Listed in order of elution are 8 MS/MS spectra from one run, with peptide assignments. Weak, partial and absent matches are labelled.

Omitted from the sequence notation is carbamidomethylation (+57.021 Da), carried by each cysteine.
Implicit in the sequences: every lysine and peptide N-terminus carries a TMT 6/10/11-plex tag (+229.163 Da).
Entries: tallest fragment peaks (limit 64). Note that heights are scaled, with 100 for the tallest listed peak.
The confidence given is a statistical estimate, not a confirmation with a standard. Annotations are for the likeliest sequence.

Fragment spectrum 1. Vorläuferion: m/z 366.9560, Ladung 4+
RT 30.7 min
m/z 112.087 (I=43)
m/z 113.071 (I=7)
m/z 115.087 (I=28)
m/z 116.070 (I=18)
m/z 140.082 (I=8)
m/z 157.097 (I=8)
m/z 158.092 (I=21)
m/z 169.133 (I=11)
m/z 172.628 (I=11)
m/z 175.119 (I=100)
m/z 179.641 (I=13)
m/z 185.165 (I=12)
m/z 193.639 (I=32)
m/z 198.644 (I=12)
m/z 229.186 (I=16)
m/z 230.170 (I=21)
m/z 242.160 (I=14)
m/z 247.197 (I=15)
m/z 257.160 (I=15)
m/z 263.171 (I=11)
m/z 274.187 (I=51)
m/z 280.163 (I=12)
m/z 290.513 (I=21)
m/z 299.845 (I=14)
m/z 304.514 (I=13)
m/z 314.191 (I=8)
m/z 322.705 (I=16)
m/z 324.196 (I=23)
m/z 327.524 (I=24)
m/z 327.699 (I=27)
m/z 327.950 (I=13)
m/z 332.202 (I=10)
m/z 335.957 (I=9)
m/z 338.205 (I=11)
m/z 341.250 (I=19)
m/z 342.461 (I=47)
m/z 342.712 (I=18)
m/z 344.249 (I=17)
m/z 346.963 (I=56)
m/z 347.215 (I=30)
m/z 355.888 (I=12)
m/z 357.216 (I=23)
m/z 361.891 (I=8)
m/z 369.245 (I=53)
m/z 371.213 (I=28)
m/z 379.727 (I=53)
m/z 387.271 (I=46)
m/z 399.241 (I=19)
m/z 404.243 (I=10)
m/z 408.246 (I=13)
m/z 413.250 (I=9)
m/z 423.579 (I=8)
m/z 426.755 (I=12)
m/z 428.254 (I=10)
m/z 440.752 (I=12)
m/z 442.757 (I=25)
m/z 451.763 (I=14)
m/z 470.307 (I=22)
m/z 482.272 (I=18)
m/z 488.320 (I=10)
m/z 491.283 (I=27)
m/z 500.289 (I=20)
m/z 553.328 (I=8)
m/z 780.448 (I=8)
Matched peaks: y1+ +R 175.119 | y2+ +V 274.187 | y3+ +L 387.271 | b1++ +R 193.639 | b4++ +PSG 314.191 | b5++ +N 371.213 | b6+++ +R 299.845 | y1-NH3+ 158.092 | y2-NH3+ 257.160 | y4-H3PO4+ 470.307 | y7-H3PO4++ 399.241 | y8-H3PO4++ 442.757 | y9-H3PO4++ 491.283 | b3-NH3+ 553.328 | b6-NH3++ 440.752 | p-H3PO4++++ 342.461 | R-NH3 immonium 112.087 | tag ion 230.170 | p-H3PO4++++ isotope 342.712
Potential peptides:
1) RPSGNRT[Phospho]LVR - more likely than not, 80%
2) RPS[Phospho]GNRTLVR - less likely, 15%
The site of the modification is ambiguous.

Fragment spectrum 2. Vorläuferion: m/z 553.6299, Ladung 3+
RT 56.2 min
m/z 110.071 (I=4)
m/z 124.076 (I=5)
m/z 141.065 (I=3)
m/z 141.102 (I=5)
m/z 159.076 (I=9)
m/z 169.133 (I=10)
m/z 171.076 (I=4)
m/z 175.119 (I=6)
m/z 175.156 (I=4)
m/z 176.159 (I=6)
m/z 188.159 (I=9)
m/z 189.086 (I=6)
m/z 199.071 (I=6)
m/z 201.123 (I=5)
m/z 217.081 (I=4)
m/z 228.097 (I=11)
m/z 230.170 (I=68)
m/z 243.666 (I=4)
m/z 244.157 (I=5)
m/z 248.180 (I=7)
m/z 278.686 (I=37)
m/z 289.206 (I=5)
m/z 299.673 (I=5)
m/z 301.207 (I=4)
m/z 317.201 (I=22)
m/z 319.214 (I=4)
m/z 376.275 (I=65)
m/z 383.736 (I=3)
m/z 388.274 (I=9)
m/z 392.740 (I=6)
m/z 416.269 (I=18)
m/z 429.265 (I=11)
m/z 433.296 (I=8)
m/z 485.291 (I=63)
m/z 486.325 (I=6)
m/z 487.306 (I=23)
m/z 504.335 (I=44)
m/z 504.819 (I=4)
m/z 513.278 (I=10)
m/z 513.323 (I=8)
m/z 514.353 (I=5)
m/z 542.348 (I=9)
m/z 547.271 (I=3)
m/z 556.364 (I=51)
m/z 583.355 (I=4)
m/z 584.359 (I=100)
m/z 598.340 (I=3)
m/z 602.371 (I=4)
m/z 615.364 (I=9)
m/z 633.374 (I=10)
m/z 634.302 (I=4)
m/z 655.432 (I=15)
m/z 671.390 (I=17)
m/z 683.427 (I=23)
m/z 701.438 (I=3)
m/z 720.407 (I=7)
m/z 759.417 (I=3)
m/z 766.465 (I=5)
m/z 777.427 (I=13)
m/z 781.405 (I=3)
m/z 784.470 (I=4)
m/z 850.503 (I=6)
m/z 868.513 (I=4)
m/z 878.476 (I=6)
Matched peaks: y1+ +K 376.275 | y2+ +Q 504.335 | y3+ +E 633.374 | y4+ +S 720.407 | y5+ +G 777.427 | y6+ +T 878.476 | b1+ +S 317.201 | b2+ +V 416.269 | b5+ +S[Phospho]VV 781.405 | y2-H2O+ 486.325 | y2-NH3+ 487.306 | y2-NH3++ 244.157 | y3-H2O+ 615.364 | y5-H2O+ 759.417 | b3-H3PO4+ 485.291 | b4-H3PO4+ 584.359 | b5-H3PO4+ 683.427 | b6-H3PO4+ 784.470 | a1+ 289.206 | a2+ 388.274 | internal-TG-H2O 141.065 | internal-TG 159.076 | internal-SE-CO 189.086 | internal-SE-H2O 199.071 | internal-VT 201.123 | internal-SE 217.081 | tag ion 230.170
Potential peptides:
1) SVS[Phospho]VVTGSEQK - almost certain, 99%
Formula: C62[13C]8H122N15[15N]2O26P; Monoisotopic mass: 1657.8694 Da

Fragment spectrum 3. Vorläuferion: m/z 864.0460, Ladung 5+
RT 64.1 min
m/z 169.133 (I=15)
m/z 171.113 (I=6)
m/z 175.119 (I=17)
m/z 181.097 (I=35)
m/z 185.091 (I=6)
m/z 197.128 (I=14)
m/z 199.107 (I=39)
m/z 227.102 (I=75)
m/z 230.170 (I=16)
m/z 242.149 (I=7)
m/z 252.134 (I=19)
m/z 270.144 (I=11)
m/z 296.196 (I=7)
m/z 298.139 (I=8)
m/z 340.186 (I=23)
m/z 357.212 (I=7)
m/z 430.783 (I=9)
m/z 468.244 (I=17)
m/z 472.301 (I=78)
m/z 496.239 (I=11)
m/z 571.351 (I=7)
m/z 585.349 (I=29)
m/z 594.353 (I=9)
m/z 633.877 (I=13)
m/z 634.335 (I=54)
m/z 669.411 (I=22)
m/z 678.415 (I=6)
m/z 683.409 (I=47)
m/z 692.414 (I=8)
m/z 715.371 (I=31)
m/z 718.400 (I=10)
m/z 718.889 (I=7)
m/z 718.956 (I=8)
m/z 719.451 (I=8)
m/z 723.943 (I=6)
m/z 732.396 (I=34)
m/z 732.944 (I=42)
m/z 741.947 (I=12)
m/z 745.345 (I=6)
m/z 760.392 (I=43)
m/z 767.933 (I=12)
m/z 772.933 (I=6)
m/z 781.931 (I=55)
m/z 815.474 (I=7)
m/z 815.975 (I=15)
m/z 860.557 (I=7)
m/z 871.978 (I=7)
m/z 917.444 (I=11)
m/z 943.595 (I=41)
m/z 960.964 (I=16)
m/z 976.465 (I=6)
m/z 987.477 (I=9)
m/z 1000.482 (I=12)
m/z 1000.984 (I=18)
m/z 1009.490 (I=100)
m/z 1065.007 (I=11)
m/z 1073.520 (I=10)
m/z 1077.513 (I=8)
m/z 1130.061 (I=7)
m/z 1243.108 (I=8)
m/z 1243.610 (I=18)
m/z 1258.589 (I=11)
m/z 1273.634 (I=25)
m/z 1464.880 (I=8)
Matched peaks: y1+ +R 175.119 | y13++ 715.371 | y17++ 917.444 | y18++ +S 960.964 | y19++ +P 1009.490 | y20++ +Q 1073.520 | y21++ +L 1130.061 | y23++ +PE 1243.108 | b4+ 860.557 | b4++ 430.783 | b7++ +T[Phospho]PE 634.335 | b9++ +PV 732.396 | b10++ +V 781.931 | y9-NH3+ 987.477 | y19-H2O++ 1000.482 | y19-NH3++ 1000.984 | y20-NH3++ 1065.007 | b5-H3PO4+ 943.595 | b5-H3PO4++ 472.301 | b7-H3PO4++ 585.349 | b8-H3PO4++ 633.877 | b9-H3PO4++ 683.409 | b10-H3PO4+ 1464.880 | b10-H3PO4++ 732.944 | b10-H2O++ 772.933 | b12-H2O++ 871.978 | internal-PV-CO 169.133 | internal-PT-CO 171.113 | internal-PT-H2O 181.097 | internal-PS 185.091 | internal-PV 197.128 | internal-PT 199.107 | internal-PE 227.102 | internal-LQ 242.149 | internal-PTA-H2O 252.134 | internal-PTA 270.144 | internal-PVV 296.196 | internal-APE 298.139 | internal-PEL 340.186 | internal-PELQ 468.244 | internal-PTAPE 496.239 | tag ion 230.170 | y23++ isotope 1243.610
Potential peptides:
1) SSVKT[Phospho]PEPVVPTAPELQPSTSTDQPVTSEPTSQVTR - highly likely, 90%
Formula: C177[13C]8H306N45[15N]2O68P; Monoisotopic mass: 4315.1878 Da

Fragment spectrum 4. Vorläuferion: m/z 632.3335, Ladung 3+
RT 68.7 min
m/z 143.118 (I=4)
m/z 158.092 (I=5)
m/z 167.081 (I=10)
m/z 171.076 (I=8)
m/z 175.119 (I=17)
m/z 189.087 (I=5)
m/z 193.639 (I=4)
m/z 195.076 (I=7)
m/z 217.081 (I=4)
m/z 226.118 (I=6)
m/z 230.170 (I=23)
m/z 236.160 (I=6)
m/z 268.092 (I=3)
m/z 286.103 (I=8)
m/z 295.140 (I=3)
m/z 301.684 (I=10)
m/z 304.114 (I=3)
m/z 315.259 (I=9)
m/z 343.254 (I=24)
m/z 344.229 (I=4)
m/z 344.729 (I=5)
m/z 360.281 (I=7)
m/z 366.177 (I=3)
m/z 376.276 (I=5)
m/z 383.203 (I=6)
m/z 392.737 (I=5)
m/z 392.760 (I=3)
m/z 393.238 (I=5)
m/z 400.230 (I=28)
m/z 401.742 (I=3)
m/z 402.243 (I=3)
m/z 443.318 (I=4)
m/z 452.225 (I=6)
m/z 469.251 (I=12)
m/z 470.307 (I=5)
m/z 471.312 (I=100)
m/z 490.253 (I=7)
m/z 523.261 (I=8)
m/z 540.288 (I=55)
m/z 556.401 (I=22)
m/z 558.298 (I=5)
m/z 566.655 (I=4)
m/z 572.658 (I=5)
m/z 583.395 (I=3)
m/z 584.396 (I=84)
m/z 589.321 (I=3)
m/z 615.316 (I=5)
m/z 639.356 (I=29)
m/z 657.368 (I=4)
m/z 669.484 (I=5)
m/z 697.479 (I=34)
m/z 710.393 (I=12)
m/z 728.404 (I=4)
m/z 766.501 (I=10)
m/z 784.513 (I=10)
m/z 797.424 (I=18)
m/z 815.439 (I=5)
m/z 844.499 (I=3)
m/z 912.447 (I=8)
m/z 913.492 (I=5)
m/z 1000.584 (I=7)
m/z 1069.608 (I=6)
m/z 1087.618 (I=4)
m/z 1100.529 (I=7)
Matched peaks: y1+ +R 175.119 | y3+ +PQ 400.230 | b1+ +I 343.254 | b2+ +Q 471.312 | b3+ +I 584.396 | b4+ +I 697.479 | b5+ +S 784.513 | b7+ +TD 1000.584 | b8+ +S 1087.618 | y1-NH3+ 158.092 | y3-NH3+ 383.203 | y4-H3PO4+ 469.251 | y5-H3PO4+ 540.288 | y6-H3PO4+ 639.356 | y7-H3PO4+ 710.393 | y8-H3PO4+ 797.424 | y9-H3PO4+ 912.447 | y11-H3PO4+ 1100.529 | b5-H2O+ 766.501 | b8-H2O+ 1069.608 | a1+ 315.259 | a2+ 443.318 | a3+ 556.401 | a4+ 669.484 | internal-ST-H2O 171.076 | internal-ST 189.087 | internal-TD 217.081 | internal-PQ 226.118 | internal-STD-H2O 286.103 | internal-STD 304.114 | tag ion 230.170
Potential peptides:
1) IQIISTDSAVAS[Phospho]PQR - almost certain, 99%
Formula: C75[13C]4H137N21[15N]O29P; Monoisotopic mass: 1893.9764 Da

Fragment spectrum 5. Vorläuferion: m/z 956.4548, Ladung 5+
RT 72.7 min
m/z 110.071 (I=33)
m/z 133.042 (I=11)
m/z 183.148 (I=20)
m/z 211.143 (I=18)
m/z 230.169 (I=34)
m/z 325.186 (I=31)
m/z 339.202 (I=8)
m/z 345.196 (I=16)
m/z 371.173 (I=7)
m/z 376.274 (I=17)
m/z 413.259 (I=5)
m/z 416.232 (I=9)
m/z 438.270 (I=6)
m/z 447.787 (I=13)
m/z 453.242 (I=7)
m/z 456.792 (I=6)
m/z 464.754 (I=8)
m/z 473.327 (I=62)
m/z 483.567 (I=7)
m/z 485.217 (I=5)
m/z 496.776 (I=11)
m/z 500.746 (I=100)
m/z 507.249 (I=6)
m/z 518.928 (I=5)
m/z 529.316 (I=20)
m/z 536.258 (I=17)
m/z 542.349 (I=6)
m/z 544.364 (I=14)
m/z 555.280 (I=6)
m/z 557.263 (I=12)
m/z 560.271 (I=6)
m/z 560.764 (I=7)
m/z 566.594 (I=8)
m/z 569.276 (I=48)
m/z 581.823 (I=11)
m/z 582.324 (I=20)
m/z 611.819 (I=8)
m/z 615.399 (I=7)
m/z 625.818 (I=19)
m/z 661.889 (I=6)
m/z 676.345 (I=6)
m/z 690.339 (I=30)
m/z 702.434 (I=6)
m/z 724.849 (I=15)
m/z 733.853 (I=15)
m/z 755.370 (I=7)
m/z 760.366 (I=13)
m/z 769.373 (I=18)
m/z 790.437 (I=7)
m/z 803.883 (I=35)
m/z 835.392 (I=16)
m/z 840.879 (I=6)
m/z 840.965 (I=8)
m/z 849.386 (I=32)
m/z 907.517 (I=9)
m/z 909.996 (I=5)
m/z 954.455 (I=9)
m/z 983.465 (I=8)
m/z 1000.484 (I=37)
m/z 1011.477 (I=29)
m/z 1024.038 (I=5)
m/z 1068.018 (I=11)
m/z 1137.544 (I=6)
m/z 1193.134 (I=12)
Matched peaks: y1+ +K 376.274 | y2+ +P 473.327 | y6++ 496.776 | b1+ +D 345.196 | b7+ 1000.484 | b7++ 500.746 | b8+ +H 1137.544 | b8++ 569.276 | b9++ +L 625.818 | b10++ +E 690.339 | b11++ +S 733.853 | b12++ +A 769.373 | b13++ +C 849.386 | b13+++ 566.594 | b15++ +PL 954.455 | b16++ +N 1011.477 | b17++ +L 1068.018 | y3-H3PO4+ 542.349 | y6-H3PO4++ 447.787 | b7-NH3+ 983.465 | b8-H2O++ 560.271 | b8-NH3++ 560.764 | b11-H2O++ 724.849 | b12-H2O++ 760.366 | b13-NH3++ 840.879 | internal-PL-CO 183.148 | internal-PL 211.143 | internal-PLN 325.186 | internal-PLQ 339.202 | internal-CPL 371.173 | internal-PLNL 438.270 | internal-PLQN 453.242 | internal-CPLN 485.217 | H immonium 110.071 | C(cam) immonium 133.042 | tag ion 230.169
Potential peptides:
1) DREGPTDHLESACPLNLPLQNNHT[Phospho]AADM[Oxidation]YLSPVRS[Phospho]PK - about even, 45%
2) DREGPTDHLESACPLNLPLQNNHTAADM[Oxidation]YLS[Phospho]PVRS[Phospho]PK - less likely, 35%
3) DREGPTDHLESACPLNLPLQNNHTAADM[Oxidation]Y[Phospho]LSPVRS[Phospho]PK - less likely, 5%
The site of the modification is ambiguous.

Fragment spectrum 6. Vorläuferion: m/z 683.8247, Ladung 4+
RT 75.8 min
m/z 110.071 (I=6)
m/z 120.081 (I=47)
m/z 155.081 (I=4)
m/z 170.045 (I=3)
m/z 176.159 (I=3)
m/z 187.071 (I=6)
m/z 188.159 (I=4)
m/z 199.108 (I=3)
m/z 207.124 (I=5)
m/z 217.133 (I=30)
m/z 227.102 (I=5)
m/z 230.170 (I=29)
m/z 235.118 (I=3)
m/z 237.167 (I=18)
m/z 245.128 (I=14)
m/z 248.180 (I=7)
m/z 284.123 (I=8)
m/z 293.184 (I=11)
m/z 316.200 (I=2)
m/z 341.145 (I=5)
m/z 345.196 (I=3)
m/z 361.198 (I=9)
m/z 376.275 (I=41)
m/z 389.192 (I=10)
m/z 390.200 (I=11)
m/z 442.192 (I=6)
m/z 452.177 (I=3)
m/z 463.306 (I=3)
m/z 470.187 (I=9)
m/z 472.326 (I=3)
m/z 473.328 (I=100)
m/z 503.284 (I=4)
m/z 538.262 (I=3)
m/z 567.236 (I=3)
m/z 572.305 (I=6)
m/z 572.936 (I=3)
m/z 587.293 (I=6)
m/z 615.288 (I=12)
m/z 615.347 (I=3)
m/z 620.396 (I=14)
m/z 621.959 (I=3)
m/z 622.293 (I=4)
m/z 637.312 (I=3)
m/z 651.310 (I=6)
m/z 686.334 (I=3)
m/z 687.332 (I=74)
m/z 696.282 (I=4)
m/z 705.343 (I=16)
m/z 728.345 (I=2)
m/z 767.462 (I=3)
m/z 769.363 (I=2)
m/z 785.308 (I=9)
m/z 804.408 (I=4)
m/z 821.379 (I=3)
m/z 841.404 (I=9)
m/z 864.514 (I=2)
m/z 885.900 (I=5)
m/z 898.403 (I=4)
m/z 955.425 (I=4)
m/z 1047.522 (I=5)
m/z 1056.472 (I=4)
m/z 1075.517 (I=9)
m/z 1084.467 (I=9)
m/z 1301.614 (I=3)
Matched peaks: y1+ +K 376.275 | y2+ +P 473.328 | y2++ 237.167 | y3+ +F 620.396 | y4+ +F 767.462 | y5+ +P 864.514 | b1+ +C 390.200 | b2+ +L 503.284 | b4+ +S[Phospho]D 785.308 | b3-H3PO4+ 572.305 | b4-H3PO4+ 687.332 | b6-H3PO4+ 841.404 | b8-H3PO4+ 1075.517 | b8-H3PO4++ 538.262 | b10-H3PO4+ 1301.614 | b10-H3PO4++ 651.310 | b12-H3PO4++ 728.345 | b14-H3PO4++ 821.379 | b15-H3PO4++ 885.900 | internal-PG 155.081 | internal-GE 187.071 | internal-PE-CO 199.108 | internal-PH-CO 207.124 | internal-PF-CO 217.133 | internal-PE 227.102 | internal-PH 235.118 | internal-PF 245.128 | internal-EPG 284.123 | internal-PGEG 341.145 | internal-PGPH 389.192 | internal-PGEGE 470.187 | internal-PEPGEG 567.236 | internal-PGPHPE 615.288 | H immonium 110.071 | F immonium 120.081 | tag ion 230.170
Potential peptides:
1) CLS[Phospho]DPGPHPEPGEGEPFFPK - almost certain, 99%
Formula: C115[13C]8H181N26[15N]2O38PS; Monoisotopic mass: 2731.2759 Da

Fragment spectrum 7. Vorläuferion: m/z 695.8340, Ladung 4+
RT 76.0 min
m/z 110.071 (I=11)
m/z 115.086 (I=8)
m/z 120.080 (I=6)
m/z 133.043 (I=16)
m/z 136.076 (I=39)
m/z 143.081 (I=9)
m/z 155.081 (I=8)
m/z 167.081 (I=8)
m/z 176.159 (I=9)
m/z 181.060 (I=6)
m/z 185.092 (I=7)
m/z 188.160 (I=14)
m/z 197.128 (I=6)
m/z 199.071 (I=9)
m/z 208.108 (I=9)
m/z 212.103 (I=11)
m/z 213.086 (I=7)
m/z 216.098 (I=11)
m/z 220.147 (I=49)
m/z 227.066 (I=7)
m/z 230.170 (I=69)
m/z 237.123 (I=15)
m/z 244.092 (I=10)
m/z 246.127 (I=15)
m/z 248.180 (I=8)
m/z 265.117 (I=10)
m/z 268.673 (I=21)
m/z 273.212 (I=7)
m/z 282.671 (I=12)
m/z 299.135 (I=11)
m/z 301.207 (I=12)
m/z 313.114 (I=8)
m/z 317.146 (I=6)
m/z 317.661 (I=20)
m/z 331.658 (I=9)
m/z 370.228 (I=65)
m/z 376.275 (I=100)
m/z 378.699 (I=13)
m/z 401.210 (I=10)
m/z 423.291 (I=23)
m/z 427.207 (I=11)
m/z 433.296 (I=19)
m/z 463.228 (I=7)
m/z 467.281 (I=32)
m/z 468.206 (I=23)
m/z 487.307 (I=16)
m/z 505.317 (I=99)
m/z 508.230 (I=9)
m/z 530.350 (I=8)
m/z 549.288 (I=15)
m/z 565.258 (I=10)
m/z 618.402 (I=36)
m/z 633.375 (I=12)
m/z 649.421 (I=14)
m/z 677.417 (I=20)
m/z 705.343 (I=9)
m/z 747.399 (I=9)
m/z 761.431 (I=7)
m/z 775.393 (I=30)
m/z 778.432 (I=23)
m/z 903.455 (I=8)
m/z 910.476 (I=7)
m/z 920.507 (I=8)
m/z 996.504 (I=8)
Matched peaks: y1+ +K 376.275 | y2+ +E 505.317 | y3+ +L 618.402 | y4+ +C 778.432 | y6+ +SM 996.504 | b1+ +A 301.207 | b2+ +S[Phospho] 468.206 | b3+ +P 565.258 | b5+ +PL 775.393 | b6+ +Q 903.455 | y2-H2O+ 487.307 | b2-H3PO4+ 370.228 | b3-H3PO4+ 467.281 | b5-H3PO4+ 677.417 | b7-H3PO4+ 920.507 | a1+ 273.212 | a5+ 747.399 | internal-SQ 216.098 | internal-TY-CO 237.123 | internal-QD 244.092 | internal-TY 265.117 | internal-SQT-H2O 299.135 | internal-SQT 317.146 | C(cam) immonium 133.043 | Y immonium 136.076 | tag ion 230.170
Potential peptides:
1) AS[Phospho]PPLQDSASQTYESMCLEK - highly likely, 90%
Formula: C109[13C]8H189N26[15N]2O43PS2; Monoisotopic mass: 2779.2851 Da

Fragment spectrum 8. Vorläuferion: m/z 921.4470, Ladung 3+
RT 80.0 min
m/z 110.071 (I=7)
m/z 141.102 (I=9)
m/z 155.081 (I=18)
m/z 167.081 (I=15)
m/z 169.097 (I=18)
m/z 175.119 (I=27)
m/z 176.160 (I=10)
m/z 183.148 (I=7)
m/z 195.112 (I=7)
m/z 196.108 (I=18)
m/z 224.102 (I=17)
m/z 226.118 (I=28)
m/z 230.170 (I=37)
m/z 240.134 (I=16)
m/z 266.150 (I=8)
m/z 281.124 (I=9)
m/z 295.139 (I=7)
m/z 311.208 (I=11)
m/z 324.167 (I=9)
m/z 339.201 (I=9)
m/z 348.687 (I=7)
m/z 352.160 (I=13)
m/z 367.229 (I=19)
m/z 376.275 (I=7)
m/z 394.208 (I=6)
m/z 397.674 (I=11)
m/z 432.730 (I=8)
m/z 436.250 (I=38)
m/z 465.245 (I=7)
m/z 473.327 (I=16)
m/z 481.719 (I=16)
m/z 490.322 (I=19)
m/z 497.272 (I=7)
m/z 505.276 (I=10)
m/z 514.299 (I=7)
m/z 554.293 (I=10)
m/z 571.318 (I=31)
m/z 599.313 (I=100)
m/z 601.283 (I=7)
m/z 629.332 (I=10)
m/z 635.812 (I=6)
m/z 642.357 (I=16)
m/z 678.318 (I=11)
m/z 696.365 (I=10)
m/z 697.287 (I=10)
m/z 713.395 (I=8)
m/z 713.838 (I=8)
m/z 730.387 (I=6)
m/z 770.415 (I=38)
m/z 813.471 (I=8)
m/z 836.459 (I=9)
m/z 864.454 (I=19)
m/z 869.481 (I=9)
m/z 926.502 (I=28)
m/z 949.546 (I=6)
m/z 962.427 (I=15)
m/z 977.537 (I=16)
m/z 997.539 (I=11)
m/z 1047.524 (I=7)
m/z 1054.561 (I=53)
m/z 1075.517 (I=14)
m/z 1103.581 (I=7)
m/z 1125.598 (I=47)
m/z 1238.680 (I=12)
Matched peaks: y1+ +R 175.119 | y4+ +PLE 514.299 | y5+ +G 571.318 | y6+ +A 642.357 | y7+ +A 713.395 | y8+ +G 770.415 | y9+ +V 869.481 | y10+ +G 926.502 | y11+ +A 997.539 | y12+ +G 1054.561 | y13+ +A 1125.598 | y14+ +L 1238.680 | b1+ +H 367.229 | b3+ +S[Phospho]Y 697.287 | b4++ +P 397.674 | b6+ +PA 962.427 | b6++ 481.719 | b7+ +L 1075.517 | y4-NH3+ 497.272 | y5-NH3+ 554.293 | b2-H3PO4+ 436.250 | b3-H3PO4+ 599.313 | b4-H3PO4+ 696.365 | b4-H3PO4++ 348.687 | b6-H3PO4+ 864.454 | b6-H3PO4++ 432.730 | b7-H3PO4+ 977.537 | b9-H3PO4++ 601.283 | b11-H3PO4++ 678.318 | b12-H3PO4++ 713.838 | b21-H3PO4++ 1047.524 | internal-PA-CO 141.102 | internal-PG 155.081 | internal-PA 169.097 | internal-PP 195.112 | internal-PGA 226.118 | internal-PPA 266.150 | internal-PALG 339.201 | H immonium 110.071 | tag ion 230.170
Potential peptides:
1) HS[Phospho]YPPALGS[Phospho]PGALAGAGVGAAGPLER - almost certain, 99%
Formula: C113[13C]4H187N32[15N]O40P2; Monoisotopic mass: 2761.3193 Da

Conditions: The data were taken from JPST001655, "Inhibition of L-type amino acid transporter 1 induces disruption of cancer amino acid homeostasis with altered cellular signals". Biological source: Homo sapiens. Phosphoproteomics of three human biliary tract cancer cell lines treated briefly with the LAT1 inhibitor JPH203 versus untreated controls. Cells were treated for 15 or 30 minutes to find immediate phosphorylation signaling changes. Experimental condition: material: biliary tract cancer cells; strain: KKU-213; time: 30 min; extract: Fe(III)-IMAC phosphopeptide enrichment. Cleavage enzyme: trypsin. Which instrument? Q Exactive.